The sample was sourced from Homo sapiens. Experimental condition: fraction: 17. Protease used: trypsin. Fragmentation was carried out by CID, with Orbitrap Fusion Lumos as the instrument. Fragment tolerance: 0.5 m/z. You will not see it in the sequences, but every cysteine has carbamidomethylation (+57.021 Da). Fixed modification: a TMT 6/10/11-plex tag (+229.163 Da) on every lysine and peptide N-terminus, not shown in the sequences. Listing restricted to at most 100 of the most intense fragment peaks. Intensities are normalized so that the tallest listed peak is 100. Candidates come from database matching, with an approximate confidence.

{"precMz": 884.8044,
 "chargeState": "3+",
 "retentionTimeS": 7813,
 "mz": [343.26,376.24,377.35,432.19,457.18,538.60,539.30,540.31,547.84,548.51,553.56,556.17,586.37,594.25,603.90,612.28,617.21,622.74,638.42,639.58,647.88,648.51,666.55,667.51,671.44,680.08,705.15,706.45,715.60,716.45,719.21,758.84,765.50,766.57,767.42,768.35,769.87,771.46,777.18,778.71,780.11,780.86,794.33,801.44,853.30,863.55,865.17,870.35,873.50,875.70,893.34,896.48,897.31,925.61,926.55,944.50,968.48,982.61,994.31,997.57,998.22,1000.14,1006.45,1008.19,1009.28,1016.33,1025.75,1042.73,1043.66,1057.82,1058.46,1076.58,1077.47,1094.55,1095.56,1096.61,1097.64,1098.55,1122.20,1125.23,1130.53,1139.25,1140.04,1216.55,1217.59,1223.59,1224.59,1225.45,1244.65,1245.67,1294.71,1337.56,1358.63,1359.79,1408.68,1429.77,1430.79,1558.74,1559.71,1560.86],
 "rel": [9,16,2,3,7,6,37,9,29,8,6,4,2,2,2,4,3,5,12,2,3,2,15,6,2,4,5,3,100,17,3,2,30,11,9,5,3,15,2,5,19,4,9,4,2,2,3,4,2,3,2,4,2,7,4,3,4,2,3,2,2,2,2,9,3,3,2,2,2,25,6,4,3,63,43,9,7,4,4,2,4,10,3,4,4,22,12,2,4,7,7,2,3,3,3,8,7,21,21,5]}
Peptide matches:
1) IPLIVCGDFNAEPTEEVYK [99%]
Modified residues: only the fixed ones
Molecular formula: C115[13C]8H192N24[15N]2O36S
Theoretical neutral mass: 2651.3922 Da
Mass error: -0.3 ppm
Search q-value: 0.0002
Taxon: Homo sapiens
Precursor neutral mass: 2651.391 Da
Marked peaks: 376.24 is y1, 539.30 is y2, 638.42 is y3, 767.42 is y4, 896.48 is y5, 997.57 is y6, 1094.55 is y7, 547.84 is y7^2, 1223.59 is y8, 612.28 is y8^2, 1294.71 is y9, 647.88 is y9^2, 1408.68 is y10, 944.50 is y14^2, 343.26 is b1, 666.55 is b4, 765.50 is b5, 925.61 is b6, 982.61 is b7, 1244.65 is b9, 1358.63 is b10, 1429.77 is b11, 715.60 is b11^2, 1558.74 is b12, 780.11 is b12^2, 1008.19 is b16^2, 1057.82 is b17^2, 1139.25 is b18^2, 1076.58 is y7-H2O, 377.35 is y1 isotope, 540.31 is y2 isotope, 639.58 is y3 isotope, 667.51 is b4 isotope, 766.57 is b5 isotope, 768.35 is y4 isotope, 897.31 is y5 isotope, 926.55 is b6 isotope, 1077.47 is y7-H2O isotope, 1095.56 is y7 isotope, 1224.59 is y8 isotope, 1430.79 is b11 isotope, 1559.71 is b12 isotope